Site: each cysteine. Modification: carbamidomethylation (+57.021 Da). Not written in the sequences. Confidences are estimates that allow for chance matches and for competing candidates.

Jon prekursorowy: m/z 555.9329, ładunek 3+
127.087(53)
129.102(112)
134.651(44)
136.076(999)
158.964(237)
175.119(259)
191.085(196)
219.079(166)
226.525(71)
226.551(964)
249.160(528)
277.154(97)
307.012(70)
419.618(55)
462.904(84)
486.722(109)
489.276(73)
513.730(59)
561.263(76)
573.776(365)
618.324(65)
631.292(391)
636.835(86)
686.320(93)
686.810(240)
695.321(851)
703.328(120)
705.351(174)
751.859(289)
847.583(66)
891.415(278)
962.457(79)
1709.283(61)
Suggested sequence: YLQDGRTEAAEQER 99%
Mods: none; Monoisotopic mass: 1664.7754 Da; Mass error: +0.9 ppm; Bond coverage: 7 of 13; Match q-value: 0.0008; Source protein: dihydroxy-acid dehydratase (FOMPIDRAFT_1139423, S8EJI8); Residues: 172-185; Precursor neutral mass: 1664.777 Da; Residues whose order the peaks leave open: G5-E8, E11-E13
Marked peaks:
127.087(53) = unknown
129.102(112) = unknown
134.651(44) = unknown
136.076(999) = imm Y
158.964(237) = unknown
175.119(259) = y1
191.085(196) = unknown
219.079(166) = unknown
226.525(71) = unknown
226.551(964) = unknown
249.160(528) = a2
277.154(97) = b2
307.012(70) = unknown
419.618(55) = unknown
462.904(84) = unknown
486.722(109) = unknown
489.276(73) = unknown
513.730(59) = unknown
561.263(76) = y4
573.776(365) = y10(2+)
618.324(65) = unknown
631.292(391) = y11(2+)
636.835(86) = unknown
686.320(93) = unknown
686.810(240) = y12-NH3(2+)
695.321(851) = y12(2+)
703.328(120) = y6
705.351(174) = unknown
751.859(289) = y13(2+)
847.583(66) = unknown
891.415(278) = unknown
962.457(79) = unknown
1709.283(61) = unknown

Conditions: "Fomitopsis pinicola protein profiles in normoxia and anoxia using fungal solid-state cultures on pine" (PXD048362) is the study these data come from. This sample is of Fomitopsis pinicola origin. Proteins were cut into peptides with trypsin. Data acquired on Orbitrap Exploris 480.